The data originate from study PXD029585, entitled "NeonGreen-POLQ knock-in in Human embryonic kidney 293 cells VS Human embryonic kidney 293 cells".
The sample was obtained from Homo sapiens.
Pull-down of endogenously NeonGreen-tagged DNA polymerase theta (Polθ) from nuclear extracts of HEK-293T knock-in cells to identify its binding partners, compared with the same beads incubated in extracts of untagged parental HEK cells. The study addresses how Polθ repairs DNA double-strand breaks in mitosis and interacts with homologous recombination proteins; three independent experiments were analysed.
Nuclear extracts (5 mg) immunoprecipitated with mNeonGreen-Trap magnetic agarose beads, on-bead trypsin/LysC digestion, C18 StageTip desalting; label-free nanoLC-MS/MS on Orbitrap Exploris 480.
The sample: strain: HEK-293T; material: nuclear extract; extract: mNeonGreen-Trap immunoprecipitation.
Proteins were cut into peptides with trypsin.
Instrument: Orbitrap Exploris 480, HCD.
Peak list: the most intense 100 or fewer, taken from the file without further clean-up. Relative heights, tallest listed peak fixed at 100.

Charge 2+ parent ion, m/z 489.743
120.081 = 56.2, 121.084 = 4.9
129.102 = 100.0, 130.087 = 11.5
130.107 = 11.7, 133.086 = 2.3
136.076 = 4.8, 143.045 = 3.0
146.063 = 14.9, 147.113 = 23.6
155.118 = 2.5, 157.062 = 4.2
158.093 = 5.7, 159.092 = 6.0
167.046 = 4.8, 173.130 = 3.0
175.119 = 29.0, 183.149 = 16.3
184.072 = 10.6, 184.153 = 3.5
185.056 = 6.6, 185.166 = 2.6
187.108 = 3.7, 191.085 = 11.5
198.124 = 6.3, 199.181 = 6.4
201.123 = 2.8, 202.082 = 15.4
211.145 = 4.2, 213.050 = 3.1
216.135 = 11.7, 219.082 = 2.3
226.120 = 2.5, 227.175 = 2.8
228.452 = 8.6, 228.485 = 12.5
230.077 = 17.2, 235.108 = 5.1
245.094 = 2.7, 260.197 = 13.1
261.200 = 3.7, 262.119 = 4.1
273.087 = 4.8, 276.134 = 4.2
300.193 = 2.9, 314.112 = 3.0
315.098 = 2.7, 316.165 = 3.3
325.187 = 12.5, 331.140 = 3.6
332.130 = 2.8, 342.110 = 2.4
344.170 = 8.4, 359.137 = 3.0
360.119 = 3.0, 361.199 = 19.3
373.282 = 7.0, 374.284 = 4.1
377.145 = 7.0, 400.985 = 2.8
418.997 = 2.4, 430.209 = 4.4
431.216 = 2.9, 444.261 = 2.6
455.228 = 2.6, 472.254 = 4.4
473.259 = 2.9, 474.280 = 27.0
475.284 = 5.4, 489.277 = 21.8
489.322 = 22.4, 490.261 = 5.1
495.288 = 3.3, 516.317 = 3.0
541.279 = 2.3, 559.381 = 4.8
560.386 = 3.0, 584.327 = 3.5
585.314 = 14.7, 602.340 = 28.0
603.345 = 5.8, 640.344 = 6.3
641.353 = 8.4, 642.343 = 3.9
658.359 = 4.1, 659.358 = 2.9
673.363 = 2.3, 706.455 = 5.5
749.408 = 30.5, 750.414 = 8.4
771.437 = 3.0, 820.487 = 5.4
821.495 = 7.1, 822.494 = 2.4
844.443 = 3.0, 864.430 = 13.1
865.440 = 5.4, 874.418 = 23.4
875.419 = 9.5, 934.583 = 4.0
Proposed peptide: NDFQIWR
Conf.: 0.99
Mods: none
Elemental formula: C45H63N13O12
Calculated monoisotopic mass: 977.4719 Da
Matched intensity: 36%
Backbone bonds with an ion: 6 of 6
Protein's organism: Homo sapiens
Assignments: 175.119 = y1, 361.199 = y2, 474.280 = y3, 602.340 = y4, 749.408 = y5, 864.430 = y6, 230.077 = b2, 377.145 = b3, 158.093 = y1-NH3, 344.170 = y2-NH3, 584.327 = y4-H2O, 585.314 = y4-NH3, 213.050 = b2-NH3, 359.137 = b3-H2O, 360.119 = b3-NH3, 202.082 = a2, 120.081 = imm F, 159.092 = imm W, 121.084 = imm F isotope, 475.284 = y3 isotope, 603.345 = y4 isotope, 750.414 = y5 isotope, 865.440 = y6 isotope